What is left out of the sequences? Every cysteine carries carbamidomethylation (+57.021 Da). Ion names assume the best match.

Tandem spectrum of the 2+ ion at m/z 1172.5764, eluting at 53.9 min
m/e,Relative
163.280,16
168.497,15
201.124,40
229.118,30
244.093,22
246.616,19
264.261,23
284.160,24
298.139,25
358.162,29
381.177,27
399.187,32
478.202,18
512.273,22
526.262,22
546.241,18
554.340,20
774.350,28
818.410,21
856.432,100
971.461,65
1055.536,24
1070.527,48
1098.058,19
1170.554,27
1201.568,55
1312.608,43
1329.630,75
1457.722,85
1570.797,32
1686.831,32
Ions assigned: [(856.432, "y7"), (971.461, "y8 +D"), (1070.527, "y9 +V"), (1201.568, "y10 +M"), (1329.630, "y11 +Q"), (1457.722, "y12 +K"), (1570.797, "y13 +I"), (229.118, "b2 +DI"), (774.350, "b7"), (1312.608, "y11-NH3"), (298.139, "b3-H2O"), (399.187, "b4-H2O"), (512.273, "b5-H2O"), (201.124, "a2"), (358.162, "LED internal")]
Potential peptides:
1) DISTLEDIKQMVDSFYANVR, probability 90%
Elemental formula: C102H162N26O35S
Calculated mass: 2343.1417 Da
Cleavages seen: 8 of 19
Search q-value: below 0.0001
Observed mass: 2343.138 Da
Order not shown by the fragments: D1-I2, S3-D7, S14-R20

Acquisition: The sample was obtained from Flavobacterium johnsoniae UW101. Sample conditions: strain: UW101; extract: SDS-PAGE gel bands, trypsin digest. Protein digestion was performed with trypsin. Run on Orbitrap Fusion Lumos.